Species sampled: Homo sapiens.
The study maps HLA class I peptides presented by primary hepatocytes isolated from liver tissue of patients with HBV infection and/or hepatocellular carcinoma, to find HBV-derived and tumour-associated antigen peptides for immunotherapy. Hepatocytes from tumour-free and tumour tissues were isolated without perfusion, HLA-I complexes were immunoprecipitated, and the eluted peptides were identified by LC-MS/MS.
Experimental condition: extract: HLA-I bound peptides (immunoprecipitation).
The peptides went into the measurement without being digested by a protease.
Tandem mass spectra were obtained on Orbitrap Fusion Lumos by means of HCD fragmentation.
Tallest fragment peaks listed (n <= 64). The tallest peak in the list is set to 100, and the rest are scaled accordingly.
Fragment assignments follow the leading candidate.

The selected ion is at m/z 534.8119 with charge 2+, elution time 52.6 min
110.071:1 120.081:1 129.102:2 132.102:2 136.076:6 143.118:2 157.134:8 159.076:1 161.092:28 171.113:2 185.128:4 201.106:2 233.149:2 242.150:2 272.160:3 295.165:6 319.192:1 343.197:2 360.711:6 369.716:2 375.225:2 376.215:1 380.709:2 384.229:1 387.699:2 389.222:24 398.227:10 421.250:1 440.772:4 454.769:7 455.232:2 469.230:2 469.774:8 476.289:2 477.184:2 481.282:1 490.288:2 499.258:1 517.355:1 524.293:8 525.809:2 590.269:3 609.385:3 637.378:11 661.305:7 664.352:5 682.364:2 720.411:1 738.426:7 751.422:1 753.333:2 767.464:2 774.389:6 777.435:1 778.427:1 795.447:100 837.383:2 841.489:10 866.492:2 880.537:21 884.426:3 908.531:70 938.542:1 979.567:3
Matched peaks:
- y2, 161.09
- b5, 524.29
- b6, 637.38
- b6++, 319.19
- b7, 738.43
- b7++, 369.72
- b8, 795.45
- b8++, 398.23
- b9, 908.53
- b9++, 454.77
- b10, 979.57
- b10++, 490.29
- b7-H2O, 720.41
- b7-H2O++, 360.71
- b8-H2O, 777.44
- b8-NH3, 778.43
- b8-H2O++, 389.22
- b10-H2O++, 481.28
- a6, 609.39
- a9, 880.54
- precursor-H2O++, 525.81
- int(GL-CO), 143.12
- int(LA-CO), 157.13
- int(TG), 159.08
- int(GL), 171.11
- int(LA), 185.13
- int(GLA), 242.15
- int(ITG), 272.16
- int(TGLA), 343.20
Possible identities:
1) RPNGVITGLAA: 0.99
Mods: none
Mass error: +0.5 ppm
Explained intensity: 77%
Backbone bonds with an ion: 6 of 10
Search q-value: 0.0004
Species: Homo sapiens